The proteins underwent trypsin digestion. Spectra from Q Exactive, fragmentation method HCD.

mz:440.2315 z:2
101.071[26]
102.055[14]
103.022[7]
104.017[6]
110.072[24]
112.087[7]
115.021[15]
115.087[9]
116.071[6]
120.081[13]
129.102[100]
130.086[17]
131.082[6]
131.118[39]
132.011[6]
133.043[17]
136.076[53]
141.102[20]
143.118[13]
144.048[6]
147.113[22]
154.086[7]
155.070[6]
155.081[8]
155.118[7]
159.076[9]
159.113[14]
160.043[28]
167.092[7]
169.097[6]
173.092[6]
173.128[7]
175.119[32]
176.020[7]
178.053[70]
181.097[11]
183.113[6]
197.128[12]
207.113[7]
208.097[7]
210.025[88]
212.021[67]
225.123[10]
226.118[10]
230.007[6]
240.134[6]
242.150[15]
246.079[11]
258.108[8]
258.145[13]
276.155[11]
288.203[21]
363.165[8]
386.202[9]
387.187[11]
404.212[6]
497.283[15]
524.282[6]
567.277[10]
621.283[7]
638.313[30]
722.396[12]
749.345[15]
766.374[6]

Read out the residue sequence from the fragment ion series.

Precursor record: m/z 440.2315 | charge 2+ | neutral mass 878.448 Da.

Series: y; read from: C-terminus; start: water plus a proton (19.018):
y1 147.113: +128.095 = K
y2 276.155: +129.042 = E
y3 404.212: +128.057 = Q
y4 567.277: +163.065 = Y
y5 638.313: +71.036 = A
y6 766.374: +128.061 = Q
The last y ion falls 113.08 short of MH+, which corresponds to L/I

We match the spectrum to LQAYQEK, calculated mass 878.450 Da. Telling L from I takes more than these masses.

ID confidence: 0.99
Marked peaks:
- 101.071: imm(Q)
- 102.055: imm(E)
- 129.102: y1-H2O
- 130.086: y1-NH3
- 136.076: imm(Y)
- 147.113: y1
- 225.123: b2-NH3
- 242.150: b2
- 258.145: y2-H2O
- 276.155: y2
- 363.165: internal-QAY
- 386.202: y3-H2O
- 387.187: y3-NH3
- 404.212: y3
- 567.277: y4
- 621.283: y5-NH3
- 638.313: y5
- 749.345: y6-NH3
- 766.374: y6